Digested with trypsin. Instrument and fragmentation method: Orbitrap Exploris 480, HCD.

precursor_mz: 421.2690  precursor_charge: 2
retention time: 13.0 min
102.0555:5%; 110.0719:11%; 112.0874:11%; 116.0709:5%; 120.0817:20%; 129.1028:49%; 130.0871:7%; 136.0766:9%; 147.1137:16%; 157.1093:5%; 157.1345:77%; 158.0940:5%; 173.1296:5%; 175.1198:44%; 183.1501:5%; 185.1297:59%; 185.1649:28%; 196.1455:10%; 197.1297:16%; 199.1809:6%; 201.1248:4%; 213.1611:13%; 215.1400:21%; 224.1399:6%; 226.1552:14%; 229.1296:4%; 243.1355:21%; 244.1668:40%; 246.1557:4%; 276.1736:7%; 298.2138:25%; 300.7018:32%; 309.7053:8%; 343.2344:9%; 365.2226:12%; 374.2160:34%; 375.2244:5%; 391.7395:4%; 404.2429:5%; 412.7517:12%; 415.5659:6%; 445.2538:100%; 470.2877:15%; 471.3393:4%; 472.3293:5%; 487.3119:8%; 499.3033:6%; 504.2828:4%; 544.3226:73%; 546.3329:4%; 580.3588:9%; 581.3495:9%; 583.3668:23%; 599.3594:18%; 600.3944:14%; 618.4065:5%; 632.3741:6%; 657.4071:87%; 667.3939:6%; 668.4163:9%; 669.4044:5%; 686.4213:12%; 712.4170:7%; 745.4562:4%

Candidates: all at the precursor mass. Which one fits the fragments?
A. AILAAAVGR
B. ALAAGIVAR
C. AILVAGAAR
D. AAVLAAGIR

Option C. Matching b and y ions: 5 for A, 4 for B, 8 for C and 2 for D.

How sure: near certain, 99%
Peak assignments: y1 = 175.1198, y2 = 246.1557, y4 = 374.2160, y5 = 445.2538, y6 = 544.3226, y7 = 657.4071, b2 = 185.1297, b3 = 298.2138, y1-H2O = 157.1093, y1-NH3 = 158.0940, y2-NH3 = 229.1296, a2 = 157.1345, prec-NH3^2+ = 412.7517, internal LV-CO = 185.1649, internal LV = 213.1611, R-NH3 immonium = 112.0874